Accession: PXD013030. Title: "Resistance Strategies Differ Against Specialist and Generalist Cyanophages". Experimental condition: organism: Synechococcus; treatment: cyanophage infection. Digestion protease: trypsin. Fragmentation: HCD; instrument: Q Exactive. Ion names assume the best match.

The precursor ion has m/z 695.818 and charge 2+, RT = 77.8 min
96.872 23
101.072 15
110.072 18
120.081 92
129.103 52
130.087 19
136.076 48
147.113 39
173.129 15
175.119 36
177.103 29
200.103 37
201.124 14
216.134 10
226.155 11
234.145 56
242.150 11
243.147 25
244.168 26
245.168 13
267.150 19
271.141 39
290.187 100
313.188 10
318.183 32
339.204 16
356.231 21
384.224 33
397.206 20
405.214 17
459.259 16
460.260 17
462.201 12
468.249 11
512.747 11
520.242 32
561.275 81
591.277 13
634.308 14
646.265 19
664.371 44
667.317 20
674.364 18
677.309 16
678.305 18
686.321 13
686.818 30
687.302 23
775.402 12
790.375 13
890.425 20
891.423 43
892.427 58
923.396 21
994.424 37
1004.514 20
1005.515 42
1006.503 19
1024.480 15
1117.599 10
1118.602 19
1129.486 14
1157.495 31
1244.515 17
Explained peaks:
147.113 y1 +K
234.145 y2 +S
397.206 y3 +Y
468.249 y4 +A
634.308 b5
923.396 b7 +C(+57.02)E
462.201 b7^2
994.424 b8 +A
1157.495 b9 +Y
1244.515 b10 +S
129.103 y1-18
130.087 y1-17
216.134 y2-18
1129.486 a9
686.818 precursor-18^2
687.302 precursor-17^2
318.183 FVA internal
120.081 imm F
136.076 imm Y
Top hit: RC(+57.02)FVAC(+57.02)EAYSK
Probability correct: 0.99
Elemental formula: C59H91N17O18S2 | Cleavages seen: 5 of 10 | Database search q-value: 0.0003 | Residues whose order the peaks leave open: R1-A5, C6-E7